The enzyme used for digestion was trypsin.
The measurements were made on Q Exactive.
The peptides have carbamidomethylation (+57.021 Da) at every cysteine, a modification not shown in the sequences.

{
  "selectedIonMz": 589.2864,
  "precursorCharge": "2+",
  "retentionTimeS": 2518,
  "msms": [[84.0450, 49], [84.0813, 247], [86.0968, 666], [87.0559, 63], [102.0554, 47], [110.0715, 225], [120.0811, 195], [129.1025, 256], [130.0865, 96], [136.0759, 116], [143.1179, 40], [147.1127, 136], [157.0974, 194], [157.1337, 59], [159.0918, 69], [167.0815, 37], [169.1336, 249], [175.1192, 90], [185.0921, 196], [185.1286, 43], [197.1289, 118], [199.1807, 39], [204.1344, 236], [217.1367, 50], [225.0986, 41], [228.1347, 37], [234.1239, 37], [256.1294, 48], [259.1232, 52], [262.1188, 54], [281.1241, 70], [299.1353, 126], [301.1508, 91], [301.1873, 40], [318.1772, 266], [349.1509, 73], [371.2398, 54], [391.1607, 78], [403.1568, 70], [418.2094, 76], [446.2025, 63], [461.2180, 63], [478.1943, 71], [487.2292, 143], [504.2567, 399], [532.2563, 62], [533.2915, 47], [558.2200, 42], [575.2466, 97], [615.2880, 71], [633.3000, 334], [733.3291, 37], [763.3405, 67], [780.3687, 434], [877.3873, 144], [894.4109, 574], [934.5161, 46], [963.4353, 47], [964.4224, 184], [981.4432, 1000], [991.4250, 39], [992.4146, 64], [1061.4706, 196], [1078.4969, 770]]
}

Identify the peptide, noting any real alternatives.
VPSNFEWNGK
Probability: 99%

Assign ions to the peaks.
84.05 is immonium E-H2O; 84.08 is immonium K-NH3; 87.06 is immonium N; 102.06 is immonium E; 120.08 is immonium F; 129.10 is y1-H2O; 130.09 is y1-NH3; 147.11 is y1; 157.10 is internal PS-CO; 159.09 is immonium W; 167.08 is internal PS-H2O; 169.13 is a2; 185.09 is internal PS; 197.13 is b2; 204.13 is y2; 234.12 is internal NF-CO; 262.12 is internal NF; 281.12 is internal PSN-H2O; 299.14 is internal PSN; 301.15 is y3-NH3; 318.18 is y3; 349.15 is internal SNF; 391.16 is internal NFE; 446.20 is internal PSNF; 478.19 is internal SNFE; 487.23 is y4-NH3; 504.26 is y4; 575.25 is internal PSNFE; 615.29 is y5-H2O; 633.30 is y5; 763.34 is y6-NH3; 780.37 is y6; 877.39 is y7-NH3; 894.41 is y7; 963.44 is y8-H2O; 964.42 is y8-NH3; 981.44 is y8; 1061.47 is y9-NH3; 1078.50 is y9